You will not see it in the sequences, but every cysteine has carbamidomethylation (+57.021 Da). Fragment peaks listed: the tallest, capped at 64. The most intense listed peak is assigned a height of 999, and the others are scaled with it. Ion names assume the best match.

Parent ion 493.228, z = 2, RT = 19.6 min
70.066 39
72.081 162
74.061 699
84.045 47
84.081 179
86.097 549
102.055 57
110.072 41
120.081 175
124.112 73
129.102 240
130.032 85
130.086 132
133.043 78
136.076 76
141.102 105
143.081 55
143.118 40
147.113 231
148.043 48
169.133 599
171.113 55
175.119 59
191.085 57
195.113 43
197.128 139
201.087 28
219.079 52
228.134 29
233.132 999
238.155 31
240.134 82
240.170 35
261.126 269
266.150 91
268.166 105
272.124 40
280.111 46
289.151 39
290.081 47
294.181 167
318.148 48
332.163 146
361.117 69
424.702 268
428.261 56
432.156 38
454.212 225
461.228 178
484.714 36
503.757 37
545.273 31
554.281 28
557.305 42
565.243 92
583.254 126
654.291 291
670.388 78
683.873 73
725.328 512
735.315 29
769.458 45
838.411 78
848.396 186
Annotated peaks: {"84.045": "immonium E-H2O", "84.081": "immonium K-NH3", "86.097": "immonium L/I", "102.055": "immonium E", "120.081": "immonium F", "129.102": "y1-H2O", "130.086": "y1-NH3", "133.043": "immonium C(cam)", "143.081": "internal AA", "147.113": "y1", "197.128": "b2-CH4SO", "201.087": "internal AE", "233.132": "a2", "261.126": "b2", "268.166": "b3-CH4SO", "272.124": "internal AAE", "290.081": "internal EC", "294.181": "y2", "332.163": "b3", "361.117": "internal AEC", "432.156": "internal AAEC", "454.212": "y3", "461.228": "p-CH4SO++", "484.714": "p-NH3++", "565.243": "y4-H2O", "583.254": "y4", "654.291": "y5", "725.328": "y6", "838.411": "y7"}
Proposed peptide: M[Oxidation]LAAECFK
Conf.: confident, 99%
Mods: oxidation on M1 | Molecular formula: C42H68N10O13S2 | Monoisotopic mass: 984.4409 Da | Matched intensity: 60% | Cleavages seen: 7 of 7

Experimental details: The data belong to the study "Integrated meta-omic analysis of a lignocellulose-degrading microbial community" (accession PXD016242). Recorded for this sample: organism: SEM1b microbial consortium (Ruminiclostridium thermocellum, Coprothermobacter proteolyticus, Methanothermobacter thermautotrophicus and others); material: cells from culture; medium: spruce cellulose medium; time: 23 h. The digest was prepared with trypsin. Instrument: Q Exactive; fragmentation: HCD.